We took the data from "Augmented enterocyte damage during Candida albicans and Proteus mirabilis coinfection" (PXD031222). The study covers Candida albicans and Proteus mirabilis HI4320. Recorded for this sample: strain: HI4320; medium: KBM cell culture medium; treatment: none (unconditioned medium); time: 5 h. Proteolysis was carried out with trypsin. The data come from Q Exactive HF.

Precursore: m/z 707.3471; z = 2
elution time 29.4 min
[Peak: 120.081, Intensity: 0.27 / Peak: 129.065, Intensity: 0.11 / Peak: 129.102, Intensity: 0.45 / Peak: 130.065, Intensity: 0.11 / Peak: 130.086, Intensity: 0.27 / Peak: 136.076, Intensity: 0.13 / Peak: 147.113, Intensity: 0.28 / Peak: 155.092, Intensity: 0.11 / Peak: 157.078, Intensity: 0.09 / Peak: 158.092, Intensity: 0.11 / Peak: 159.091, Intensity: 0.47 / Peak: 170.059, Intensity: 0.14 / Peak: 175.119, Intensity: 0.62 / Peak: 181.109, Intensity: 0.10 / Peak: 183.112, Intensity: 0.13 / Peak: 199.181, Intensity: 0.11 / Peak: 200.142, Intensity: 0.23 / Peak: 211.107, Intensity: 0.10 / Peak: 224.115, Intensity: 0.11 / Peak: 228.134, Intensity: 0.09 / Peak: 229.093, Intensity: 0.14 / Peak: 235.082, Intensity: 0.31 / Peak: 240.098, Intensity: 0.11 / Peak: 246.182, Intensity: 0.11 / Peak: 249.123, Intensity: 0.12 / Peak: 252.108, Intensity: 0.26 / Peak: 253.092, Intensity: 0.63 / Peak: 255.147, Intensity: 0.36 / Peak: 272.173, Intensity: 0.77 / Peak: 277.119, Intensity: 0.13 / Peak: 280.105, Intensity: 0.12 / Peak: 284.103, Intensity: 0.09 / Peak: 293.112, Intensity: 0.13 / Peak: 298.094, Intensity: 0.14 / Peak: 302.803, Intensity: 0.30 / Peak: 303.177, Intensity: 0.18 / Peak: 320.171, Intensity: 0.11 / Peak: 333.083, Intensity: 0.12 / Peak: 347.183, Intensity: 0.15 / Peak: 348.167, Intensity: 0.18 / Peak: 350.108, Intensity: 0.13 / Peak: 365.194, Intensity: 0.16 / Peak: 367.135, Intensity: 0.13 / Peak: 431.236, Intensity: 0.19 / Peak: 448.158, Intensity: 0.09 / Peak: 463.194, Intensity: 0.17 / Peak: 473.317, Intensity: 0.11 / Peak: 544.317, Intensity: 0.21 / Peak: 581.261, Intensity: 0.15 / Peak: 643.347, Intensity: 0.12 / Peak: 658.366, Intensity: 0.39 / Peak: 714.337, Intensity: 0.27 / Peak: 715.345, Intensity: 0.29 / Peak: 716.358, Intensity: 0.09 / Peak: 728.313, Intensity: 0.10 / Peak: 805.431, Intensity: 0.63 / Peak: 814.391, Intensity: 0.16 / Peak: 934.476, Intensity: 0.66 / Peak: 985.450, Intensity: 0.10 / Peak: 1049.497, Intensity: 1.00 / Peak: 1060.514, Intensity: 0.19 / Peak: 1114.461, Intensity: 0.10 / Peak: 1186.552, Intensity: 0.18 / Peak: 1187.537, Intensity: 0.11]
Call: INHDEFNLQQR
Confidence in the match: almost certain, 99%
Modified residues: none | Precursor error: -0.0 ppm | Intensity explained: 40% | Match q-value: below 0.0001 | Species: Proteus mirabilis | Neutral mass: 1412.680 Da
Ions assigned: 120.081 = imm F | 158.092 = y1-NH3 | 175.119 = y1 | 200.142 = a2 | 211.107 = b2-NH3 | 228.134 = b2 | 303.177 = y2 | 347.183 = b3-H2O | 348.167 = b3-NH3 | 365.194 = b3 | 367.135 = int. NHD | 431.236 = y3 | 463.194 = b4-NH3 | 544.317 = y4 | 658.366 = y5 | 805.431 = y6 | 934.476 = y7 | 1049.497 = y8 | 1186.552 = y9